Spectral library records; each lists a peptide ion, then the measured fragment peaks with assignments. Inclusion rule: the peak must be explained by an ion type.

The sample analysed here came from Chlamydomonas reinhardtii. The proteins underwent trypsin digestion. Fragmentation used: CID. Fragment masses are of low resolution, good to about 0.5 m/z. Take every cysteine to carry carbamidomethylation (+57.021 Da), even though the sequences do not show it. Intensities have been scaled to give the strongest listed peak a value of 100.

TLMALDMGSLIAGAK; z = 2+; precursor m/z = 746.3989
(962.55 m/z, 100.0) "y10"
(716.51 m/z, 71.0) "y8"
(1146.65 m/z, 50.9) "y12"
(639.59 m/z, 49.4) "y13^2+"
(1075.62 m/z, 43.8) "y11"
(847.51 m/z, 39.2) "y9"
(963.48 m/z, 29.6) "y10 13C"
(659.48 m/z, 25.4) "y7"
(346.19 m/z, 24.0) "b3 or y4"
(1277.70 m/z, 22.5) "y13"
(1147.65 m/z, 21.3) "y12 13C"
(645.37 m/z, 20.2) "b6"
(717.47 m/z, 16.8) "y8 13C"
(1076.60 m/z, 16.4) "y11 13C"
(776.40 m/z, 16.3) "b7"
(530.35 m/z, 15.2) "b5"
(512.36 m/z, 14.8) "b5-18"
(459.35 m/z, 14.7) "y5"
(1217.67 m/z, 13.8) "b12"
(848.56 m/z, 13.1) "y9 13C"
(833.41 m/z, 11.8) "b8"
(399.29 m/z, 11.8) "b4-18"
(572.48 m/z, 11.3) "y6"
(417.28 m/z, 11.2) "b4"
(1015.53 m/z, 9.7) "b10-18"
(1278.71 m/z, 9.0) "y13 13C"
(920.48 m/z, 8.8) "b9"
(627.37 m/z, 8.5) "b6-18"
(758.40 m/z, 8.5) "b7-18"
(1033.58 m/z, 8.4) "b10"
(275.31 m/z, 7.8) "y3"
(1199.73 m/z, 7.7) "b12-18"
(1218.60 m/z, 7.2) "b12 13C"
(660.48 m/z, 7.1) "y7 13C"
(1345.73 m/z, 7.1) "b14"
(815.46 m/z, 5.7) "b8-18"
(777.34 m/z, 5.5) "b7 13C"
(502.37 m/z, 5.2) "a5"
(1346.84 m/z, 5.2) "b14 13C"
(646.36 m/z, 5.1) "b6 13C"
(1200.68 m/z, 4.8) "b12-18 13C"
(834.46 m/z, 4.4) "b8 13C"
(944.53 m/z, 4.3) "y10-18"
(531.27 m/z, 3.6) "b5 13C"
(1034.60 m/z, 3.2) "b10 13C"
(538.32 m/z, 3.2) "y11^2+"
(1016.49 m/z, 3.2) "b10-18 13C"
(1327.72 m/z, 3.2) "b14-18"
(573.49 m/z, 3.0) "y6 13C"
(902.40 m/z, 2.8) "b9-18"
(460.31 m/z, 2.6) "y5 13C"
(759.37 m/z, 2.5) "b7-18 13C"
(418.30 m/z, 2.4) "b4 13C"
Certainty: secure, 99%

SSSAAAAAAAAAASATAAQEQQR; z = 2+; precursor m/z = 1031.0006
(1089.55 m/z, 100.0) "y10"
(759.39 m/z, 99.6) "y6 or b10"
(830.45 m/z, 93.7) "y7 or b11"
(1231.56 m/z, 75.9) "y12 or b16"
(931.47 m/z, 74.2) "y8"
(1002.53 m/z, 68.8) "y9"
(972.48 m/z, 64.4) "b13"
(1284.66 m/z, 59.5) "b17-18 or y13-18"
(1373.68 m/z, 58.8) "y14 or b18"
(1160.57 m/z, 58.2) "y11"
(688.41 m/z, 55.7) "y5 or b9"
(1302.62 m/z, 45.7) "y13 or b17"
(560.31 m/z, 43.8) "y4"
(901.44 m/z, 43.7) "b12"
(1112.58 m/z, 36.3) "b15-18"
(1003.60 m/z, 36.0) "y9 13C"
(973.45 m/z, 31.1) "b13 13C"
(954.46 m/z, 30.2) "b13-18"
(984.54 m/z, 28.5) "y9-18"
(932.41 m/z, 28.4) "y8 13C"
(1355.74 m/z, 28.1) "b18-18 or y14-18"
(1501.71 m/z, 27.6) "b19"
(1090.53 m/z, 27.4) "y10 13C"
(1213.69 m/z, 26.2) "b16-18 or y12-18"
(1161.60 m/z, 22.5) "y11 13C"
(1630.82 m/z, 21.7) "b20"
(1113.62 m/z, 21.1) "b15-18 13C"
(1059.55 m/z, 20.4) "b14"
(1041.56 m/z, 19.0) "b14-18"
(914.54 m/z, 17.9) "y8-17"
(1502.79 m/z, 16.8) "b19 13C"
(1071.56 m/z, 16.1) "y10-18"
Certainty: secure, 99%

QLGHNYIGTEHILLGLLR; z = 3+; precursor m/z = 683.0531
(617.03 m/z, 100.0) "b11-18^2+"
(673.53 m/z, 62.6) "b12-18^2+"
(730.12 m/z, 50.0) "b13-18^2+"
(458.25 m/z, 47.1) "y4"
(571.42 m/z, 40.6) "y5"
(786.71 m/z, 40.2) "b14-18^2+"
(797.59 m/z, 36.5) "y7"
(467.90 m/z, 29.1) "y8^2+"
(806.64 m/z, 27.0) "y14^2+"
(903.39 m/z, 24.6) "y16^2+"
(1096.53 m/z, 20.3) "b10-17"
(611.45 m/z, 20.0) "y11^2+"
(798.56 m/z, 19.6) "y7 13C"
(685.45 m/z, 13.2) "a6"
(749.61 m/z, 13.1) "y13^2+"
(815.22 m/z, 12.8) "b15-18^2+"
(928.23 m/z, 12.8) "b17-18^2+"
(934.66 m/z, 8.6) "y8"
(459.29 m/z, 8.6) "y4 13C"
(572.38 m/z, 8.5) "y5 13C"
(875.18 m/z, 8.2) "y15^2+"
(401.21 m/z, 6.7) "y3"
(1097.47 m/z, 6.0) "b10-17 13C"
(582.83 m/z, 5.5) "y10^2+"
(935.64 m/z, 4.7) "y8 13C"
(738.98 m/z, 4.2) "b13^2+"
(550.36 m/z, 4.1) "b5"
(808.43 m/z, 3.6) "b7-18"
Certainty: secure, 99%